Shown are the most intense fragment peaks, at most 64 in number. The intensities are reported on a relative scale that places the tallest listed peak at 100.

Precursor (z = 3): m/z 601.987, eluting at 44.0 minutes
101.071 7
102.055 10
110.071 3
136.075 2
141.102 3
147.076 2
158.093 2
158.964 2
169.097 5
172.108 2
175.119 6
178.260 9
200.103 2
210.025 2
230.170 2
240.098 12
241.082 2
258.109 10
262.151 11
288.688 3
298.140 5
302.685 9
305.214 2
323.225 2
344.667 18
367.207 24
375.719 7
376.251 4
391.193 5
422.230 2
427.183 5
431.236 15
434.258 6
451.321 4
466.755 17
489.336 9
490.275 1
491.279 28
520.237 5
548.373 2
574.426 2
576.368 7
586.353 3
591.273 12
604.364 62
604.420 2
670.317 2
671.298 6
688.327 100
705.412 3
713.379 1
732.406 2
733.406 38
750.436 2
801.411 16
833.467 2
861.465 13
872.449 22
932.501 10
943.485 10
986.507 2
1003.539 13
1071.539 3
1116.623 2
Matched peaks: 175.119: y1, 262.151: y2, 391.193: y3, 520.237: y4, 591.273: y5, 688.327: y6, 344.667: y6²⁺, 801.411: y7, 872.449: y8, 943.485: y9, 1071.539: y10, 434.258: b1, 491.279: b2, 604.364: b3, 733.406: b4, 861.465: b5, 932.501: b6, 1003.539: b7, 1116.623: b8, 158.093: y1-NH3, 670.317: y6-H2O, 671.298: y6-NH3, 586.353: b3-H2O, 986.507: b7-NH3, 576.368: a3, 705.412: a4, 833.467: a5, 141.102: internal PA-CO, 169.097: internal PA, 172.108: internal QA-CO, 200.103: internal QA, 240.098: internal EQ-H2O, 258.109: internal EQ, 298.140: internal PAE, 427.183: internal PAEE, 101.071: imm. Q, 102.055: imm. E, 305.214: cleaved tag
Proposed peptide: [TMTpro]-EGLEQAALPAEESR, probability 0.99
Backbone bonds with an ion: 13 of 13 | Protein: Thioredoxin-related transmembrane protein 4 (Tmx4, Q8C0L0) | Protein's organism: Mus musculus | Measured neutral mass: 1802.939 Da | Order not fixed by the main ion series: none

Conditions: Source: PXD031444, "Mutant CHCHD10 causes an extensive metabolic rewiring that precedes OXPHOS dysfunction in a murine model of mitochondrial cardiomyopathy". The biological material was derived from Mus musculus. Conditions of this sample: material: heart. Proteins were cut into peptides with trypsin. Measured on Orbitrap Fusion Lumos (HCD).